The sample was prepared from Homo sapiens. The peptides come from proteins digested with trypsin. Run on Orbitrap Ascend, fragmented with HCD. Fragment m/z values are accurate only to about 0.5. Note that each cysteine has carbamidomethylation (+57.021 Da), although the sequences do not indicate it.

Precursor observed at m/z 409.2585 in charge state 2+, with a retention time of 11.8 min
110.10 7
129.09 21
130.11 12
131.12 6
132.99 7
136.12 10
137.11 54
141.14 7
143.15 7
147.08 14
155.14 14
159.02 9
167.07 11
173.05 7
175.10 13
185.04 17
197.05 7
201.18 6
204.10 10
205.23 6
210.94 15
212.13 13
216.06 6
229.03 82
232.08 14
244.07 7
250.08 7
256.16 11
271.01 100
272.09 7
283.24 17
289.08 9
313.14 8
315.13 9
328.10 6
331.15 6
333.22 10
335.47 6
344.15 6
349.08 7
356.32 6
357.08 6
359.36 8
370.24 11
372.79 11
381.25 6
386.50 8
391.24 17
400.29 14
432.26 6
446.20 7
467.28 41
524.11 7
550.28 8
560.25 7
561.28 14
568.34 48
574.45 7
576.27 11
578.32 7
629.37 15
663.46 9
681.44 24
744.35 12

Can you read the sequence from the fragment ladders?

The precursor is at m/z 409.2585, its charge is 2+, and its neutral mass is 816.502 Da.

The y ladder begins at 19.018 (water plus a proton) and is read from the C-terminus:
y? 155.14: +136.12 = an open gap
y? 212.13: +56.99 = G
y? 283.24: +71.11 = A
y? 370.24: +87.00 = S
y? 467.28: +97.04 = P
y? 568.34: +101.06 = T
y? 681.44: +113.10 = L/I
MH+ - last y ion: 136.07 = an open gap

b ions, from the N-terminus, starting at a proton (1.007):
b? 250.08: +249.07 = an open gap
b? 663.46: +413.38 = an open gap
From the final b ion to the full peptide (MH+, water subtracted): 136.04 = an open gap

From these steps alone: {136.07}LTPSAG{136.12}. Mass does not tell L from I, so L stands for either.

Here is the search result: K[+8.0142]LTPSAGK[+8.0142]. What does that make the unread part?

The gap of 136.07 is K[+8.0142], calculated 136.109.
The gap of 136.12 is K[+8.0142], calculated 136.109.
The peptide's calculated mass is 816.504 Da.

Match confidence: 99%
Ion assignments:
* 137.11 = y1-18
* 155.14 = y1
* 212.13 = y2
* 250.08 = b2
* 283.24 = y3
* 333.22 = b3-18
* 370.24 = y4
* 400.29 = precursor-18^2+
* 467.28 = y5
* 550.28 = y6-18
* 568.34 = y6
* 663.46 = b7
* 681.44 = y7